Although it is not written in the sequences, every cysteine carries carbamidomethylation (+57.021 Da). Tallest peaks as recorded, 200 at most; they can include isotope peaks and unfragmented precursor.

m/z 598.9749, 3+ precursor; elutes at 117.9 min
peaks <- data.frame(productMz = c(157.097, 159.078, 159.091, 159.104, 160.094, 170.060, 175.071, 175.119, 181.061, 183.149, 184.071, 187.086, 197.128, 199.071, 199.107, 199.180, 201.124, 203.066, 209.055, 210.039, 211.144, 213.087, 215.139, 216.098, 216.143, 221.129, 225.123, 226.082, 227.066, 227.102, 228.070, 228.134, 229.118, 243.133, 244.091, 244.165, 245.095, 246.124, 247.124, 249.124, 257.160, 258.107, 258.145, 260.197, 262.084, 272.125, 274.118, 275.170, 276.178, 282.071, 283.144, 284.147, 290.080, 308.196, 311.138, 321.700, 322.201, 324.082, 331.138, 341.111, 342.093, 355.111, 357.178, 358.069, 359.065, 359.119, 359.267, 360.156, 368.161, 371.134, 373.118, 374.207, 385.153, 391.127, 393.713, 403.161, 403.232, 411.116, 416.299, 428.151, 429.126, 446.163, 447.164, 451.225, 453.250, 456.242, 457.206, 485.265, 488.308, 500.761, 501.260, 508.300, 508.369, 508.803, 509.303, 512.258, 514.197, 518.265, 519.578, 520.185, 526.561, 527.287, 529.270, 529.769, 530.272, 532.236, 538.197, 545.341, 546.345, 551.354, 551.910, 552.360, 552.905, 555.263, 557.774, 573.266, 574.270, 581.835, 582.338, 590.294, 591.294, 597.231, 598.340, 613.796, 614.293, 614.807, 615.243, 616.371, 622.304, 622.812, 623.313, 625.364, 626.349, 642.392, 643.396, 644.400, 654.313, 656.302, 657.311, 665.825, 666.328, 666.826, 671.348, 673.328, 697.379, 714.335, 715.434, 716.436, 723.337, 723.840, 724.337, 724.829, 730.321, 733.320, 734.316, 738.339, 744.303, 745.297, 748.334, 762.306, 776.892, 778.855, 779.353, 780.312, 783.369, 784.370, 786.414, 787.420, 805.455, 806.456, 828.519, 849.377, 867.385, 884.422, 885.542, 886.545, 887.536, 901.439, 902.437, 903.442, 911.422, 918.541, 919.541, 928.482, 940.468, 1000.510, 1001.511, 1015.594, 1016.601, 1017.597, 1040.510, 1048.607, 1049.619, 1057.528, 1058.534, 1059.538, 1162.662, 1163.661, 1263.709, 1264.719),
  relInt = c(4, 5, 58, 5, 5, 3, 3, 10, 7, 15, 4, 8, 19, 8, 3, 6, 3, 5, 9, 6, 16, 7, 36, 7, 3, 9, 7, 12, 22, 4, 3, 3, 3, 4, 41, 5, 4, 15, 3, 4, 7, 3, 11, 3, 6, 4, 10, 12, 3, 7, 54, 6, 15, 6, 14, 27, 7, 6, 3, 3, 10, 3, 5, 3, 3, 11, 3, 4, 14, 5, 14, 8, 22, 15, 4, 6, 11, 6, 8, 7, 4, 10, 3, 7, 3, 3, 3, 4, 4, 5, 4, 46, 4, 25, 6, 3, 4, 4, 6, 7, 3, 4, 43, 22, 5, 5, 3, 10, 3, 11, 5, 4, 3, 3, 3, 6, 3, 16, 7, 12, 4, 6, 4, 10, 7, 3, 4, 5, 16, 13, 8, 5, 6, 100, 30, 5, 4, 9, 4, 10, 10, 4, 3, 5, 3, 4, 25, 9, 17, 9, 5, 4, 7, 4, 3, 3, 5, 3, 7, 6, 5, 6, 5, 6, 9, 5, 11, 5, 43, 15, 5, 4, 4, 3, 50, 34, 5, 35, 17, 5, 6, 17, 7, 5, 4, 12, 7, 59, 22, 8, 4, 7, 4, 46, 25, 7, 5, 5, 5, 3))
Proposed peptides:
1. ELCETFPLYPELKR [99%]
PTMs: only the fixed ones
Error: +0.4 ppm
Explained intensity: 32%
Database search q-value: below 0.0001
Source protein: Serine hydroxymethyltransferase (glyA, O66776)
Position in protein: 402-415
Organism: Aquifex aeolicus
Measured neutral mass: 1793.903 Da
Residues whose order the peaks leave open: E1-L2, L12-K13
Ions assigned: y1 = 175.119, a2 = 215.139, a2 M+1 = 216.143, b2-H2O = 225.123, b2 = 243.133, y5++ = 321.700, y5++ M+1 = 322.201, internal CET-H2O = 373.118, internal PLY = 374.207, b3-H2O = 385.153, internal CET = 391.127, b3 = 403.161, y6++ = 403.232, y3 = 416.299, y8++ = 508.300, y8++ M+1 = 508.803, y8++ M+2 = 509.303, b4-H2O = 514.197, y12+++ = 518.265, internal CETF = 538.197, y4 = 545.341, y4 M+1 = 546.345, y9++ = 581.835, y9++ M+1 = 582.338, b5-H2O = 615.243, y5-NH3 = 625.364, y5 = 642.392, y5 M+1 = 643.396, y5 M+2 = 644.400, b6-H2O = 762.306, y12++ = 776.892, y6 = 805.455, y6 M+1 = 806.456, y7 = 918.541, y7 M+1 = 919.541, y8 = 1015.594, y8 M+1 = 1016.601, y8 M+2 = 1017.597, y9 = 1162.662, y9 M+1 = 1163.661, y10 = 1263.709, y10 M+1 = 1264.719

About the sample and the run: The material is from Aquifex aeolicus. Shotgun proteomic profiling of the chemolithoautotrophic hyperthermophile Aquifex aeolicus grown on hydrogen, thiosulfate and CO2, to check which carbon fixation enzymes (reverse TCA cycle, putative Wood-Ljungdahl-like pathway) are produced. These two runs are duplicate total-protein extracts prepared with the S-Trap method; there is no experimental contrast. Sample conditions: strain: VF5; material: cells; medium: SME mineral medium with H2/CO2 and thiosulfate; time: late exponential phase; extract: soluble fraction. For digestion, trypsin was used. The mass spectrometer used was Q Exactive, with HCD as the fragmentation method.